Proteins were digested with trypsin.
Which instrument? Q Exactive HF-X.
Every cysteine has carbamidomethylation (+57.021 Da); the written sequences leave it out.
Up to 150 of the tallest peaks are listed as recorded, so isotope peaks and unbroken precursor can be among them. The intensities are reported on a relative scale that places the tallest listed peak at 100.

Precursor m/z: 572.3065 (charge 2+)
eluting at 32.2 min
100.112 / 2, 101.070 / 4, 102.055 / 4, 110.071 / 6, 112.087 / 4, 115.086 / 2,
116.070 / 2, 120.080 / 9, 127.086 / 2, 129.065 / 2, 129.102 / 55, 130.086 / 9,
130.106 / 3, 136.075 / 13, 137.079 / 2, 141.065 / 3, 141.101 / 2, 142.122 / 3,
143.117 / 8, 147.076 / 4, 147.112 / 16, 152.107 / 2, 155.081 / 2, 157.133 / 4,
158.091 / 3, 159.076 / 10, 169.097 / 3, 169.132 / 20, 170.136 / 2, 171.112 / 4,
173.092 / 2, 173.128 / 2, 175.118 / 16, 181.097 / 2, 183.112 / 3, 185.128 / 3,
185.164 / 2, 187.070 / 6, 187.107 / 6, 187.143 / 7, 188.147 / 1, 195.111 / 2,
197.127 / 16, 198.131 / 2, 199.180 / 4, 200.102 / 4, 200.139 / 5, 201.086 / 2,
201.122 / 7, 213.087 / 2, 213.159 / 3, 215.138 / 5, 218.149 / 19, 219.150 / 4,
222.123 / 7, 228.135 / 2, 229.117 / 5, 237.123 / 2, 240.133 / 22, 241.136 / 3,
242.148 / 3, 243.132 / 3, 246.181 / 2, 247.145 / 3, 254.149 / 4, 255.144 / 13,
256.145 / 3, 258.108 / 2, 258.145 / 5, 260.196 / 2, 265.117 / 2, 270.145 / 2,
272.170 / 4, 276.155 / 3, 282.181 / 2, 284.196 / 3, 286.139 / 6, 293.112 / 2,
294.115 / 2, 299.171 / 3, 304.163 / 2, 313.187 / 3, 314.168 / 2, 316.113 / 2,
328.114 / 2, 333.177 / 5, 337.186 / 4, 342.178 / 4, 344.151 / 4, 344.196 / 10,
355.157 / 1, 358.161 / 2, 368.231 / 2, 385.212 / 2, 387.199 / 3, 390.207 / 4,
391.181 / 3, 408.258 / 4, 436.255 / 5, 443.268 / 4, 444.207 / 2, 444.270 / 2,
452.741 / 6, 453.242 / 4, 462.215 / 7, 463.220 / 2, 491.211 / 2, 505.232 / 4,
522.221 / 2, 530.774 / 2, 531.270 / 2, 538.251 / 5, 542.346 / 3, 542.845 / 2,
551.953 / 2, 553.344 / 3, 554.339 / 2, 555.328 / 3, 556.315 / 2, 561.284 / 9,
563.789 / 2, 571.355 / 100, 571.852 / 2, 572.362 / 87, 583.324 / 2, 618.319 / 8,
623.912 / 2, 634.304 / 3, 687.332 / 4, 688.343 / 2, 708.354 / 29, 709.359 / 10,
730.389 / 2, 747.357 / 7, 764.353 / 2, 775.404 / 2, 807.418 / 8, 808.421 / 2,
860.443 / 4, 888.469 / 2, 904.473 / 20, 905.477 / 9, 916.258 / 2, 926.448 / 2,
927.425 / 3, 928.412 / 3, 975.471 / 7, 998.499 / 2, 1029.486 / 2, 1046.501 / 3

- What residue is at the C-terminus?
  Lysine, K.

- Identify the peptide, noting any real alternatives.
  - (pyro)-QKPVFVEDAK (prob. 99%)

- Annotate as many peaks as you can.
  101.07 immonium Q
102.06 immonium E
120.08 immonium F
129.10 y1-H2O+
130.09 y1-NH3+
130.11 y1-H2O+ iso1
147.11 y1+
200.14 y2-H2O+
201.12 y2-NH3+
218.15 y2+
219.15 y2+ iso1
222.12 b2-H2O+
240.13 b2+
241.14 b2+ iso1
316.11 int(EDA)
333.18 y3+
337.19 b3+
344.20 int(PVF)
408.26 a4+
436.26 b4+
444.21 y4-H2O+
452.74 y8++
453.24 y8++ iso1
462.22 y4+
463.22 y4+ iso1
491.21 int(FVED)
555.33 a5+
561.28 y5+
563.79 precursor-NH3++
583.32 b5+
687.33 int(PVFVED)
708.35 y6+
709.36 y6+ iso1
807.42 y7+
808.42 y7+ iso1
904.47 y8+
905.48 y8+ iso1
926.45 b8+

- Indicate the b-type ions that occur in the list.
  b2, b3, b4, b5 and b8.

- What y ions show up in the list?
  y1, y2, y3, y4, y5, y6, y7 and y8.